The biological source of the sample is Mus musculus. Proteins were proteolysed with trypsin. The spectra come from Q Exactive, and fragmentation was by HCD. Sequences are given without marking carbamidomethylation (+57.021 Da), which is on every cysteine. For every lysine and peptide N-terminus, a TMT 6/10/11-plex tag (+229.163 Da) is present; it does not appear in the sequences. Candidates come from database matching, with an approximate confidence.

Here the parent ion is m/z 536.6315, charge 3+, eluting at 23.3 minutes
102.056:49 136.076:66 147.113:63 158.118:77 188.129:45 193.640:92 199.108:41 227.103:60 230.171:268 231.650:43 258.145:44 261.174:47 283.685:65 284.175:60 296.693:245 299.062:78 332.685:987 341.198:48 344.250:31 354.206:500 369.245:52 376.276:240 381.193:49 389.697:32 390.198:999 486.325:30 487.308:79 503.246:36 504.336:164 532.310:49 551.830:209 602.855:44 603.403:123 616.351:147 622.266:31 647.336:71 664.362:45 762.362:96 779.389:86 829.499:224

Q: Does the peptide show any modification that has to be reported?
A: No.

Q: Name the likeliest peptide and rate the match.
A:
  RYDDPEVQK	confident

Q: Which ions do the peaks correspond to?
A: 376.28 = y1 | 504.34 = y2 | 603.40 = y3 | 829.50 = y5 | 193.64 = b1++ | 664.36 = b3 | 332.69 = b3++ | 779.39 = b4 | 390.20 = b4++ | 503.25 = b6++ | 486.33 = y2-H2O | 487.31 = y2-NH3 | 532.31 = b2-NH3 | 647.34 = b3-NH3 | 762.36 = b4-NH3 | 381.19 = b4-H2O++ | 199.11 = internal-PE-CO | 227.10 = internal-PE | 102.06 = imm(E) | 136.08 = imm(Y) | 230.17 = cleaved tag

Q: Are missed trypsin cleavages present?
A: The missed-cleavage count is 1, with no cut after R1.

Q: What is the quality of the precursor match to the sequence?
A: The calculated m/z comes out at 536.6313, for an error of +0.4 ppm.

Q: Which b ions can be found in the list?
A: b1, b3, b4 and b6.

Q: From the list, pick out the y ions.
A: y1, y2, y3 and y5.